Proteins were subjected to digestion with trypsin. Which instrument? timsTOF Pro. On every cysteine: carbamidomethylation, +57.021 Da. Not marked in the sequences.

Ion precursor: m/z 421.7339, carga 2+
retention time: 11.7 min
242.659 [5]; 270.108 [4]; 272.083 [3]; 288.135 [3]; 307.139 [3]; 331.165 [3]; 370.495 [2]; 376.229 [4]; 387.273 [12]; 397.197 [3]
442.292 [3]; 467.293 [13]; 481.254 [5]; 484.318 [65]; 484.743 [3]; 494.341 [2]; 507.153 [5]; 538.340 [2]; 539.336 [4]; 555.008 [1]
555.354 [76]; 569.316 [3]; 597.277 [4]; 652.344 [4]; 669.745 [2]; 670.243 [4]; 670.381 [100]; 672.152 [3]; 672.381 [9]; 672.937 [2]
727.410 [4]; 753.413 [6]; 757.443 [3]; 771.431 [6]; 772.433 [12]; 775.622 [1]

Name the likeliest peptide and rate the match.
ATDAPLVR
Confidence: high, 99%

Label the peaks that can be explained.
y3 (387.273), y4 (484.318), y4 2+ (242.659), y5 (555.354), y6 (670.381), y7 (771.431), y4-NH3 (467.293), y7-H2O (753.413), b3-H2O (270.108)

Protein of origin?
PAS domain-containing protein (PDIGIT_LOCUS10249, A0A9W4UJ56), residues 111 to 118.

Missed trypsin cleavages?
None were missed.